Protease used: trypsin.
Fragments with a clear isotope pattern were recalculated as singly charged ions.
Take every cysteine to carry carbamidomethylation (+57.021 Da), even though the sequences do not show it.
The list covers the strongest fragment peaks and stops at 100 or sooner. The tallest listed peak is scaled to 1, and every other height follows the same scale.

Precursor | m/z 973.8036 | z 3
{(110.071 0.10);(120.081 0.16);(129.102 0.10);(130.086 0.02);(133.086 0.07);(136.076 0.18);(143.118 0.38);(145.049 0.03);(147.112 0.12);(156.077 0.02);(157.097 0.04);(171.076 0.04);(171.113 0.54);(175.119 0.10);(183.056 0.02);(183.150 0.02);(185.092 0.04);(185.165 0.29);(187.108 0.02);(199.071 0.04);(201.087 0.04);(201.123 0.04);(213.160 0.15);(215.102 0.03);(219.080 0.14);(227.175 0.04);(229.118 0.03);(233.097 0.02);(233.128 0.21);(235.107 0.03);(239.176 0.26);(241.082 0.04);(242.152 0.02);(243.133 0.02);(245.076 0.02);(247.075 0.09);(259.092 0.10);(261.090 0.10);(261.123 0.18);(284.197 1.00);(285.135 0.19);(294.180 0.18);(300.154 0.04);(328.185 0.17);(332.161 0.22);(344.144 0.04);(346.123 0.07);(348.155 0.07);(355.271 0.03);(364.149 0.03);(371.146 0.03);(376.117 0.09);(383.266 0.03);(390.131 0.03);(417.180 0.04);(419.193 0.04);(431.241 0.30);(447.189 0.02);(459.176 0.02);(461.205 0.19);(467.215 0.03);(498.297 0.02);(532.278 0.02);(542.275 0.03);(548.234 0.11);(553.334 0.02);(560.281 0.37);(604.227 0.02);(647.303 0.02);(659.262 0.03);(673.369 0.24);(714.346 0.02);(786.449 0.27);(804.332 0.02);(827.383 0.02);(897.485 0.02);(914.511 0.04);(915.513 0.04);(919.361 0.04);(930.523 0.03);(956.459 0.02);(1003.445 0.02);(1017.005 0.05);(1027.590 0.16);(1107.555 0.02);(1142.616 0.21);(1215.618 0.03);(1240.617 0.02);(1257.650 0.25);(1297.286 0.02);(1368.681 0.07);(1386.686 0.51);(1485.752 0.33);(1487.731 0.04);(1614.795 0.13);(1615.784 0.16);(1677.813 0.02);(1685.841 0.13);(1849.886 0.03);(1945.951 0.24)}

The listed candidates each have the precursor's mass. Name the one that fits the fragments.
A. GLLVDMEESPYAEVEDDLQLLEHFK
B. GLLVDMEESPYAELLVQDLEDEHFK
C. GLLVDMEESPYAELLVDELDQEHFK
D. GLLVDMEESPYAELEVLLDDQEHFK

Answer: A
Totals of matched b and y ions: 20 for A, 13 for B, 13 for C and 13 for D.

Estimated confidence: 99%
Peak identities: 110.07 Imm-H; 120.08 Imm-F; 129.10 y1-H2O; 130.09 y1-NH3; 136.08 Imm-Y; 143.12 a2; 147.11 y1; 157.10 int. SP-CO; 171.11 b2; 185.09 int. SP; 185.17 int. LV-CO; 187.11 int. VD-CO; 201.09 int. AE; 201.12 int. EV-CO; 213.16 int. LV; 215.10 int. VD; 219.08 int. DM-CO; 227.18 int. LL; 229.12 int. EV; 233.10 int. ME-CO; 233.13 int. PY-CO; 235.11 int. YA; 241.08 int. EE-H2O; 242.15 int. LQ; 243.13 int. LE; 245.08 int. ED; 247.08 int. DM; 259.09 int. EE; 261.09 int. ME; 261.12 int. PY; 284.20 b3; 285.14 int. HF; 294.18 y2; 300.15 int. AEV; 328.19 y5-H2O++; 332.16 int. PYA; 344.14 int. VED; 346.12 int. EES; 348.16 int. SPY; 355.27 a4; 364.15 int. YAE; 376.12 int. DME; 383.27 b4; 390.13 int. MEE; 419.19 int. SPYA; 431.24 y3; 461.21 int. PYAE; 498.30 b5; 542.28 y4-H2O; 560.28 y4; 673.37 y5; 786.45 y6; 897.49 y7-NH3; 914.51 y7; 915.51 y7 13C; 1017.01 y17++; 1027.59 y8; 1142.62 y9; 1240.62 y10-NH3; 1257.65 y10; 1368.68 y11-H2O; 1386.69 y11; 1485.75 y12; 1614.80 y13; 1615.78 y13 13C; 1685.84 y14; 1945.95 y16